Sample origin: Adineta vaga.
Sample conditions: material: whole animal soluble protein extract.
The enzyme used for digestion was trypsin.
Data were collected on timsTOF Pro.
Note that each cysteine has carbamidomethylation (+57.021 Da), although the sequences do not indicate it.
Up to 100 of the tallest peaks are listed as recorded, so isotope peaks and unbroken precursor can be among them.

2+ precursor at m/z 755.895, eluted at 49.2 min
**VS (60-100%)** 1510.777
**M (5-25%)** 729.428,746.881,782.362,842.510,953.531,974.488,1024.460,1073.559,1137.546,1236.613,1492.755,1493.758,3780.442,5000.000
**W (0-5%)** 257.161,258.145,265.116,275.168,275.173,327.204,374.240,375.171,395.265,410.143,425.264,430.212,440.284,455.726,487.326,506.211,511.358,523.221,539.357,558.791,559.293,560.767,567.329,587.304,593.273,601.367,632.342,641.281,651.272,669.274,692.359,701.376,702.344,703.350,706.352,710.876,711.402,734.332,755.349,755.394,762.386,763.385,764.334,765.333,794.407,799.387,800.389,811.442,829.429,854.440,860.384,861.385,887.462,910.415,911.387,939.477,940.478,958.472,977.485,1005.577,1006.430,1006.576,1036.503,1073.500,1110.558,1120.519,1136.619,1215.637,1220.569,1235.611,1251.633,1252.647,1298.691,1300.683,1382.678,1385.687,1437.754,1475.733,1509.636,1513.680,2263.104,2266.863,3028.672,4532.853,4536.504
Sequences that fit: {"KMDMYIQNLVQK": 0.99}
Modifications: none; Calculated mass: 1509.7684 Da; Matched intensity: 55%; Cleavages seen: 10 of 11; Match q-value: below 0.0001; Observed mass: 1509.775 Da
Peak labels: 275.17 y2; 374.24 y3; 487.33 y4; 601.37 y5; 729.43 y6; 842.51 y7; 1005.58 y8; 1136.62 y9; 1251.63 y10; 1382.68 y11; 375.17 b3; 506.21 b4; 669.27 b5; 782.36 b6; 910.42 b7; 1024.46 b8; 1137.55 b9; 1236.61 b10; 257.16 y2-H2O; 258.15 y2-NH3; 651.27 b5-H2O; 1120.52 b9-NH3; 560.77 b9-NH3(2+); 641.28 a5; 746.88 p-H2O(2+); 1510.78 p; 327.20 int(NLV); 523.22 int(DMYI); 1006.58 y8+i